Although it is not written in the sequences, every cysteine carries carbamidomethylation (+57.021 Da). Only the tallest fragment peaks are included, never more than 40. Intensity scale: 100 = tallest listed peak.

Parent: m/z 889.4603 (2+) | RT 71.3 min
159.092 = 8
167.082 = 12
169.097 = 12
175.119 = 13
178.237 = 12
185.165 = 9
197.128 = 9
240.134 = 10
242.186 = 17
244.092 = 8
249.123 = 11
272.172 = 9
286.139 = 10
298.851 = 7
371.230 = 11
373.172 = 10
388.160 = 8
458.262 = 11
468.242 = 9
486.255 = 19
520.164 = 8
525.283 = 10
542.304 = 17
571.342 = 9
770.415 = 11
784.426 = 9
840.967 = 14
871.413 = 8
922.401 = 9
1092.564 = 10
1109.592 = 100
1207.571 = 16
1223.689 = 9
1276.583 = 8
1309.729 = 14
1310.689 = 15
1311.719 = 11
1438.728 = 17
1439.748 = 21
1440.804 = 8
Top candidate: IKESLPIELDQLS[+79.9663]GR, near certain, 99%
Mass error: +2.1 ppm; Backbone bonds with an ion: 5 of 14; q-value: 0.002; Species: Mus musculus
Peak assignments: 175.119 is y1; 1207.571 is y10; 242.186 is b2; 371.230 is b3; 458.262 is b4; 571.342 is b5; 542.304 is y5-H3PO4; 770.415 is y7-H3PO4; 1109.592 is y10-H3PO4; 244.092 is internal DQ

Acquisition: The sample was taken from Mus musculus. Sample details: strain: C57; material: sensorimotor cortex homogenate; treatment: alpha-synuclein preformed fibrils; time: 3 months post-injection; extract: phosphopeptide enrichment (PolyMAC). Digestion: trypsin. For these measurements the instrument was Orbitrap Fusion Lumos and fragmentation was done by HCD.